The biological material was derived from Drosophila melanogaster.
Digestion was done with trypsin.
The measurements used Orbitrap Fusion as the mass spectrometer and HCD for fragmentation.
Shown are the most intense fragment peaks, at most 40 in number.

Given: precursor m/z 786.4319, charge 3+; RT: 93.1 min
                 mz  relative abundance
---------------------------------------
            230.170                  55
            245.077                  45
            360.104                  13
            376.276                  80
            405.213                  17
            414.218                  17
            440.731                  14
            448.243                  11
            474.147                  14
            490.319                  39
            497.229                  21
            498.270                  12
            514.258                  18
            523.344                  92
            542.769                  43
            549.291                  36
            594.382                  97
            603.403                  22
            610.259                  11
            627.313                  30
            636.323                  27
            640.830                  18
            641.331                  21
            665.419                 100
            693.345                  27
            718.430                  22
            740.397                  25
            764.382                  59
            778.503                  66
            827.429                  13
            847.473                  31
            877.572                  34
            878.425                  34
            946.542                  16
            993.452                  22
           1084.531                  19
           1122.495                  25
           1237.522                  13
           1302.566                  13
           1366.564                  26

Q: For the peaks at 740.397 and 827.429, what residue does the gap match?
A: The spacing of 87.032 matches serine (S), whose residue mass is 87.032.

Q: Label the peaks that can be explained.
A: y1 (376.276), y2 (490.319), y3 (603.403), y4 (718.430), y5 (847.473), y6 (946.542), b2 (498.270), b3 (627.313), b4 (740.397), b5 (827.429), b5^2 (414.218), b7^2 (514.258), b8 (1084.531), b8^2 (542.769), b5-18^2 (405.213), b6-18^2 (440.731), b10-18^2 (640.830), cleaved tag (230.170), b10-18^2 M+1 (641.331)

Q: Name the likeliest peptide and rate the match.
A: [TMT6plex]-MHEISAEGITLVEDINK[TMT6plex]
Conf.: 0.99

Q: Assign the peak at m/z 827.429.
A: The peak at m/z 827.429 is assigned to b5, which represents the first 5 residues (MHEIS), charge 1+.

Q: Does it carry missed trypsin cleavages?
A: Count: 0.

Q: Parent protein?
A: Protein ROP (Rop, Q07327), residues 58 to 74.